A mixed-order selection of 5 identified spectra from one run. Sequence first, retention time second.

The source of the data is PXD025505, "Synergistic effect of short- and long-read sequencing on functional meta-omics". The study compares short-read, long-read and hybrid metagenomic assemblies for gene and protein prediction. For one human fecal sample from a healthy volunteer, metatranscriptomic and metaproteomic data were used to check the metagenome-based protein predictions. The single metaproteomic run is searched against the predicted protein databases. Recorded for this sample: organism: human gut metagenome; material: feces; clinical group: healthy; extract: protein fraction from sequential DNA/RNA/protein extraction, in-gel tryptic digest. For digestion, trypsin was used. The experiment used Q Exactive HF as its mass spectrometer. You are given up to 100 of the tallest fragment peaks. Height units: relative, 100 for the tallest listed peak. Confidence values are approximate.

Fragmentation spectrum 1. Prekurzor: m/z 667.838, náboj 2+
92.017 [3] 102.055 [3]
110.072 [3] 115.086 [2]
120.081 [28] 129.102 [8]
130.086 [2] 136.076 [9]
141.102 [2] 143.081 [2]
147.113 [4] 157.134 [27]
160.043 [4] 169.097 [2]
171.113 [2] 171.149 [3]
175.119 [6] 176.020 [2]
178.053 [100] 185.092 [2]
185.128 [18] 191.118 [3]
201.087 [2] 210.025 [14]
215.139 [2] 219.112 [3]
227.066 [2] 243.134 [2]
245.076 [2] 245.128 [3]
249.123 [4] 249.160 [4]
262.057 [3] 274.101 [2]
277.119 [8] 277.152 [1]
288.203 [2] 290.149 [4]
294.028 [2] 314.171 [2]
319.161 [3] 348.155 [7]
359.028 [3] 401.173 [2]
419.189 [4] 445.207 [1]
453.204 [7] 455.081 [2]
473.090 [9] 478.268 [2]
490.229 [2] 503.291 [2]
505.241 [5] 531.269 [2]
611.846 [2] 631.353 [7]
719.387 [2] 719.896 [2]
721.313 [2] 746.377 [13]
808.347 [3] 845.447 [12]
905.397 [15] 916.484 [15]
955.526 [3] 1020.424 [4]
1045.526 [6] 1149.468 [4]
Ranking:
1. AAFEAVDQNTIR [0.99]
Fragment ions:
m/z 175.119: y1
m/z 288.203: y2
m/z 503.291: y4
m/z 631.353: y5
m/z 746.377: y6
m/z 845.447: y7
m/z 916.484: y8
m/z 1045.526: y9
m/z 143.081: b2
m/z 290.149: b3
m/z 419.189: b4
m/z 490.229: b5
m/z 115.086: a2
m/z 348.155: internal-AFE
m/z 102.055: imm(E)
m/z 120.081: imm(F)
Probable co-eluting peptide: ALEDPSSEWGDK (2+, m/z 667.30): y1 147.113, b2 185.128, b3 314.171, y3 319.161, y4 505.241, y6 721.313, y7 808.347, y8 905.397, y9 1020.424, y10 1149.468
Eluted at 43.9 min

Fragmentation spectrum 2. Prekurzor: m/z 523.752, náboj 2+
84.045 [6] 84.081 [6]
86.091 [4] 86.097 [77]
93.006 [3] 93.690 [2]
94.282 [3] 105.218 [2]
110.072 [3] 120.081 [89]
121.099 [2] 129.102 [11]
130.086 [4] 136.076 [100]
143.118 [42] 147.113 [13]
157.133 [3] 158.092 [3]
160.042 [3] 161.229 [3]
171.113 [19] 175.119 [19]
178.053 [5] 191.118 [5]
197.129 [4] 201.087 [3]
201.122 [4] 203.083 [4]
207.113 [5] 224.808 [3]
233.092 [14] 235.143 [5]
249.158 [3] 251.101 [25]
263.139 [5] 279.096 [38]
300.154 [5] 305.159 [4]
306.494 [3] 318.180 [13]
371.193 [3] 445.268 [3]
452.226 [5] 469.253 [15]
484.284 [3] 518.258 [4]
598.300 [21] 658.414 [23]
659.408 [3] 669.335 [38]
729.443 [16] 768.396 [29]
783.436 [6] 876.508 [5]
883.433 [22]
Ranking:
1. YDVAEFFR [0.99]
Fragment ions:
m/z 175.119: y1
m/z 469.253: y3
m/z 598.300: y4
m/z 669.335: y5
m/z 768.396: y6
m/z 883.433: y7
m/z 279.096: b2
m/z 158.092: y1-NH3
m/z 305.159: y2-NH3
m/z 452.226: y3-NH3
m/z 251.101: a2
m/z 143.118: internal-VA-CO
m/z 171.113: internal-VA
m/z 201.087: internal-AE
m/z 300.154: internal-VAE
m/z 84.045: imm(E-H2O)
m/z 120.081: imm(F)
m/z 136.076: imm(Y)
Eluted at 74.6 min

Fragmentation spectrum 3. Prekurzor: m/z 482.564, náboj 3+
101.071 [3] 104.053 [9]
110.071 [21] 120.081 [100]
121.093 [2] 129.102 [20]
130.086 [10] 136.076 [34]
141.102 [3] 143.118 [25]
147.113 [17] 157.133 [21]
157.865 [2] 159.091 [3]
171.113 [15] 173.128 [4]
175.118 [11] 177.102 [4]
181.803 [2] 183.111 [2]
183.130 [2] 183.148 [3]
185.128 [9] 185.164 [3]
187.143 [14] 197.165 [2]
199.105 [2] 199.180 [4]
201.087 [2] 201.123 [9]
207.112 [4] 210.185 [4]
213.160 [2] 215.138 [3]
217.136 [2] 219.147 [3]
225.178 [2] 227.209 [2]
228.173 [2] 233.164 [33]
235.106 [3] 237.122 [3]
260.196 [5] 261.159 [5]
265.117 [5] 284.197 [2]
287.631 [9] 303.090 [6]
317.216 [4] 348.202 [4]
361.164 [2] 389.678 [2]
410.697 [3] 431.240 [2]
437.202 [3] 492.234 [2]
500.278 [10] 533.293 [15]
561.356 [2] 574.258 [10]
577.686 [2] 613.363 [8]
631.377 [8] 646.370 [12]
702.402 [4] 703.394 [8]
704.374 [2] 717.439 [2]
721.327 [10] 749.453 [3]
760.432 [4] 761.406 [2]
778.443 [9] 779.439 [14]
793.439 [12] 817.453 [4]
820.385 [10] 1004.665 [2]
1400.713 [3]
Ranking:
1. TPTYYVFHMMR [0.99]
Fragment ions:
m/z 175.118: y1
m/z 437.202: y3
m/z 574.258: y4
m/z 287.631: y4 2+
m/z 721.327: y5
m/z 361.164: y5 2+
m/z 820.385: y6
m/z 410.697: y6 2+
m/z 492.234: y7 2+
m/z 199.105: b2
m/z 171.113: a2
m/z 104.053: imm(M)
m/z 110.071: imm(H)
m/z 120.081: imm(F)
m/z 136.076: imm(Y)
Eluted at 60.5 min

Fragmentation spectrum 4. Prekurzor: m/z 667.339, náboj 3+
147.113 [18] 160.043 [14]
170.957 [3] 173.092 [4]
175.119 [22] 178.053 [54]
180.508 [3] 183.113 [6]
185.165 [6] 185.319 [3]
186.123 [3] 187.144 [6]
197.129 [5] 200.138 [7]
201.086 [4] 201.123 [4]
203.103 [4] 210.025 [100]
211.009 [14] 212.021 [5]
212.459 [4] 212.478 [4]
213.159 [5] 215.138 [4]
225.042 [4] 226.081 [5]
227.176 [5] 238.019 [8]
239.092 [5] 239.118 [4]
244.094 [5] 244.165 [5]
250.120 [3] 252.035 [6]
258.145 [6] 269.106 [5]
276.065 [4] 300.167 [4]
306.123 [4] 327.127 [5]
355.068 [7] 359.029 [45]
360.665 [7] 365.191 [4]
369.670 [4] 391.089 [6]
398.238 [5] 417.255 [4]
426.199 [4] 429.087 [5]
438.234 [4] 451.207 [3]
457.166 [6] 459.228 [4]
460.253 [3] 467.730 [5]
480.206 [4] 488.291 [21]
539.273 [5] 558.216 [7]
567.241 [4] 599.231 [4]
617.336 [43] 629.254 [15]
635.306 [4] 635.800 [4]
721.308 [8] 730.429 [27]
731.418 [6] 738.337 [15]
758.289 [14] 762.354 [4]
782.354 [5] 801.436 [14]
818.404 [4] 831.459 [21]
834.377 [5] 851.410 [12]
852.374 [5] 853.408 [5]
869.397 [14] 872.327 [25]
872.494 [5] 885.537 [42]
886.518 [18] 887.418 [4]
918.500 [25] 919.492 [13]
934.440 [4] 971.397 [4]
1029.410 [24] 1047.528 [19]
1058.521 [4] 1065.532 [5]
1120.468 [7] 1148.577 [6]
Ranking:
1. QVHC(+57.02)VNLTESTIEANKR selected as M+1 [0.90]
Fragment ions:
m/z 175.119: y1
m/z 417.255: y3
m/z 488.291: y4
m/z 617.336: y5
m/z 730.429: y6
m/z 831.459: y7
m/z 918.500: y8
m/z 1047.528: y9
m/z 1148.577: y10
m/z 365.191: b3
m/z 738.337: b6
m/z 369.670: b6 2+
m/z 851.410: b7
m/z 635.306: b11 2+
m/z 300.167: y5-H2O 2+
m/z 721.308: b6-NH3
m/z 360.665: b6-H2O 2+
m/z 834.377: b7-NH3
m/z 934.440: b8-H2O
m/z 467.730: b8-H2O 2+
m/z 200.138: a2
Eluted at 31.3 min

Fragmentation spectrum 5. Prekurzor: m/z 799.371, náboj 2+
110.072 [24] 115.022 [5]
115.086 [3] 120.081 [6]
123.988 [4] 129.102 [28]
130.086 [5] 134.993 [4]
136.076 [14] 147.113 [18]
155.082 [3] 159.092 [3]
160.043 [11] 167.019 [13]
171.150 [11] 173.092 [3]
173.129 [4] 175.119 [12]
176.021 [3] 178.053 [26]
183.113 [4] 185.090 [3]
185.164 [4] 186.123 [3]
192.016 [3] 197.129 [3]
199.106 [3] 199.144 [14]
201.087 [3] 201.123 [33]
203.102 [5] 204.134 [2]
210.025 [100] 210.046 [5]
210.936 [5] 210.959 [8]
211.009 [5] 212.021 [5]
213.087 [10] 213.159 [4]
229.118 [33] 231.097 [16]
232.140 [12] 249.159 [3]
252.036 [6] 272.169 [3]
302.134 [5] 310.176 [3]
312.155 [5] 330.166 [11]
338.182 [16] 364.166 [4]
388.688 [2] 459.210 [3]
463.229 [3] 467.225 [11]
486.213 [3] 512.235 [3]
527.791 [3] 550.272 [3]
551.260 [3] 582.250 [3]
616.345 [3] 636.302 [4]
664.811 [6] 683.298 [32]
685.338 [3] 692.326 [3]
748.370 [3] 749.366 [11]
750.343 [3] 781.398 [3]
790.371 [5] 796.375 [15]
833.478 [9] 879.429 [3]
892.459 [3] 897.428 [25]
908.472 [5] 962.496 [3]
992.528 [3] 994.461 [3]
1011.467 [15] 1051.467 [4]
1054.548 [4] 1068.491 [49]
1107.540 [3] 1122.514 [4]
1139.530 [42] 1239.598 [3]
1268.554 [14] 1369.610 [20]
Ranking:
1. VETEAGNTITDEYR [0.99]
Fragment ions:
m/z 175.119: y1
m/z 338.182: y2
m/z 467.225: y3
m/z 582.250: y4
m/z 683.298: y5
m/z 796.375: y6
m/z 897.428: y7
m/z 1011.467: y8
m/z 1068.491: y9
m/z 1139.530: y10
m/z 1369.610: y12
m/z 229.118: b2
m/z 330.166: b3
m/z 459.210: b4
m/z 879.429: y7-H2O
m/z 1051.467: y9-NH3
m/z 1122.514: y10-NH3
m/z 312.155: b3-H2O
m/z 512.235: b5-H2O
m/z 201.123: a2
m/z 790.371: prec-H2O 2+
m/z 173.092: internal-EA-CO
m/z 201.087: internal-EA
m/z 203.102: internal-ET-CO
m/z 213.087: internal-ET-H2O
m/z 231.097: internal-ET
m/z 302.134: internal-TEA
m/z 136.076: imm(Y)
Eluted at 39.4 min